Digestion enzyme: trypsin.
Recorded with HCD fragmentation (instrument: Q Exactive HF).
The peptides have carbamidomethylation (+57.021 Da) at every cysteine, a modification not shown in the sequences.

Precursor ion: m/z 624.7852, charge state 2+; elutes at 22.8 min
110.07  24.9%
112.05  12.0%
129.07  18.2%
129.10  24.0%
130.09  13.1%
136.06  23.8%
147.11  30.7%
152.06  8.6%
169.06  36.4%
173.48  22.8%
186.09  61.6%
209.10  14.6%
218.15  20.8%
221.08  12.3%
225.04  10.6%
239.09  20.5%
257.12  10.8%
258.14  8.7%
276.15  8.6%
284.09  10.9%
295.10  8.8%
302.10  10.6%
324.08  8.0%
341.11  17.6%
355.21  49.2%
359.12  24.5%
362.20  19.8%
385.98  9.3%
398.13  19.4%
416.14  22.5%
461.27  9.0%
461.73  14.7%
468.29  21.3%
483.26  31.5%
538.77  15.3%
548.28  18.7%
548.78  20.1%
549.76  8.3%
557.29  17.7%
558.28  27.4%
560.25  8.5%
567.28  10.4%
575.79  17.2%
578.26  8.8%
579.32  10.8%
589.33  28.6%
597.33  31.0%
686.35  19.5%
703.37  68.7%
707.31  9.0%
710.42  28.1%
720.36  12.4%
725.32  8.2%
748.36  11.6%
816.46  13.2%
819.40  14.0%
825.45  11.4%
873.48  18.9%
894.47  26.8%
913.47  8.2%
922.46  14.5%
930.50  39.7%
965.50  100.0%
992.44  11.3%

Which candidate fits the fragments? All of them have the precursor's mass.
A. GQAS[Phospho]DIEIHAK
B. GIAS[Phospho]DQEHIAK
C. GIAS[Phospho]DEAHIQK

Answer A: GQAS[Phospho]DIEIHAK.

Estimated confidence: confident, 99%
Identified fragments:
m/z 147.11: y1
m/z 218.15: y2
m/z 355.21: y3
m/z 468.29: y4
m/z 597.33: y5
m/z 710.42: y6
m/z 825.45: y7
m/z 992.44: y8
m/z 186.09: b2
m/z 257.12: b3
m/z 129.10: y1-18
m/z 130.09: y1-17
m/z 579.32: y5-18
m/z 894.47: y8-98
m/z 965.50: y9-98
m/z 483.26: y9-98^2+
m/z 169.06: b2-17
m/z 575.79: precursor-98^2+
m/z 209.10: internal-HA
m/z 110.07: immonium H